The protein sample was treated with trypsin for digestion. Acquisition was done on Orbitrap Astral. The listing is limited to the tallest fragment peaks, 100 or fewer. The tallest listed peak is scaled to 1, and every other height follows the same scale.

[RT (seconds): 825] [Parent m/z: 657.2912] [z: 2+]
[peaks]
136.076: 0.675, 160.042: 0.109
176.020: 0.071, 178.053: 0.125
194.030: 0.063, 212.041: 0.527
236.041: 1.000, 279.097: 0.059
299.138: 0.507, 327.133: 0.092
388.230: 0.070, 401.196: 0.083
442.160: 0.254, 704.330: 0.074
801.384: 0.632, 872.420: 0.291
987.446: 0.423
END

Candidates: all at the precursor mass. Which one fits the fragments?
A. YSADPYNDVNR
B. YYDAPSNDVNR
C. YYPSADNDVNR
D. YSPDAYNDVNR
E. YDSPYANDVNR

B, which is YYDAPSNDVNR.

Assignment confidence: 99%
Peaks accounted for:
136.08 imm. Y
279.10 int YD
299.14 a2
327.13 b2
388.23 y3
401.20 y7++
442.16 b3
704.33 y6
801.38 y7
872.42 y8
987.45 y9